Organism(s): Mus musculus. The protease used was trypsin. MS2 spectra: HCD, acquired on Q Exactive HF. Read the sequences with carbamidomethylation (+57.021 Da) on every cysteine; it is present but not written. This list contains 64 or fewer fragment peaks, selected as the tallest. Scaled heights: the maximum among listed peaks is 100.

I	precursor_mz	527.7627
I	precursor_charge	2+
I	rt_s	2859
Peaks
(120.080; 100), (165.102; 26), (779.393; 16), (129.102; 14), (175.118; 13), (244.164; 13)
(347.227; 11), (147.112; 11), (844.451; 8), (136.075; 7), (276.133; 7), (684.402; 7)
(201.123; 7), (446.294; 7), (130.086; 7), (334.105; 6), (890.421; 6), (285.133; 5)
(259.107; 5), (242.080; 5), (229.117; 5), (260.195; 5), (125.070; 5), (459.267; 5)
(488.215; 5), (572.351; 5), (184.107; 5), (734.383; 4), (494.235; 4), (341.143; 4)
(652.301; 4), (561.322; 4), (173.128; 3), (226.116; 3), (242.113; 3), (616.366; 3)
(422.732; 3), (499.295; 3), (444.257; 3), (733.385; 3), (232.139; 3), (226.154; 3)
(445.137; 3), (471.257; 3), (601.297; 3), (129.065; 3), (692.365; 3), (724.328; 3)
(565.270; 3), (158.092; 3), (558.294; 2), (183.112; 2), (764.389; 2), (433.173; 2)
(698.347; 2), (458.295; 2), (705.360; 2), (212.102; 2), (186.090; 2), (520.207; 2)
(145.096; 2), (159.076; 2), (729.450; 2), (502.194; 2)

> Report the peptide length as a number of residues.
9 residues.

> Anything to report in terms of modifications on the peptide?
Nope.

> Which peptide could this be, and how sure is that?
FQSMDVSLK
Est. probability: 0.99
Alternatives: none

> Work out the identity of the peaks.
y1: 147.11
y2: 260.20
y3: 347.23
y4: 446.29
y5: 561.32
y6: 692.37
y7: 779.39
b2: 276.13
y1-H2O: 129.10
y1-NH3: 130.09
b2-NH3: 259.11
internal SL-CO: 173.13
internal SL-H2O: 183.11
internal SL: 201.12
internal SMD: 334.11
internal SMDV: 433.17
imm(F): 120.08

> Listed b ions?
b2.